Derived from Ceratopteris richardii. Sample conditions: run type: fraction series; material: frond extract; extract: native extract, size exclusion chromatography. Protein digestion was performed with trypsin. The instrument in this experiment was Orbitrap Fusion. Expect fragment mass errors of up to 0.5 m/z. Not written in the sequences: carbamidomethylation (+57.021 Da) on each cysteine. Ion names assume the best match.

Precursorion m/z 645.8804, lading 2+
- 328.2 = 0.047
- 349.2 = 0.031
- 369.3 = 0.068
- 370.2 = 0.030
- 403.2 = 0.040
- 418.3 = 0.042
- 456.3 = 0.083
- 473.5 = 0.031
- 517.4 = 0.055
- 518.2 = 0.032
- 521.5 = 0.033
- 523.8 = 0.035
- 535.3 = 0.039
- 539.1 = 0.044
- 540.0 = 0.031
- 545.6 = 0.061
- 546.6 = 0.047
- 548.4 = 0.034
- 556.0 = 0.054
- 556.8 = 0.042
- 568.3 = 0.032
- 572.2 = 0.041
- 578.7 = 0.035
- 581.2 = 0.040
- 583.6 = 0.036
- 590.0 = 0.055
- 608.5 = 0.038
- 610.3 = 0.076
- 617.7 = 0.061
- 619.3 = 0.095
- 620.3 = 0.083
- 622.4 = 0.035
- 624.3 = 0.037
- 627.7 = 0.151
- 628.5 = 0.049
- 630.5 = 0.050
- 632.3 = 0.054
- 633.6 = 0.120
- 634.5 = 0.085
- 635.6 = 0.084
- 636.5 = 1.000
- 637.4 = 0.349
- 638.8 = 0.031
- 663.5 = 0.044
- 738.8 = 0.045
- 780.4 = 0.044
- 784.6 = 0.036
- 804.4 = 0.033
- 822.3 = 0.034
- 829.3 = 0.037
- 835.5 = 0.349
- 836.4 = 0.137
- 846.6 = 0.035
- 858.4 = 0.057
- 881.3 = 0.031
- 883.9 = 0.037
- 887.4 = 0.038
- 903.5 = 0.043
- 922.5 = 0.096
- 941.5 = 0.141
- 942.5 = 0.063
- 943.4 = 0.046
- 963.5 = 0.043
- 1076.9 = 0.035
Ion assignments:
328.2	b_3
369.3	y_3
456.3	b_4
535.3	b_5-H2O
568.3	y_5
610.3	b_6
636.5	precursor-H2O++
835.5	y_8
836.4	y_8 13C
922.5	b_9
963.5	y_9
What it could be: {"TLLQPGLQAPPR": "99%"}
Precursor mass error: +0.5 ppm; Share of listed intensity explained: 40%; Cleavages seen: 5 of 11; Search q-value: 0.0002; Stretches of unproven order: T1-L3, P5-G6, Q8-A9, P10-R12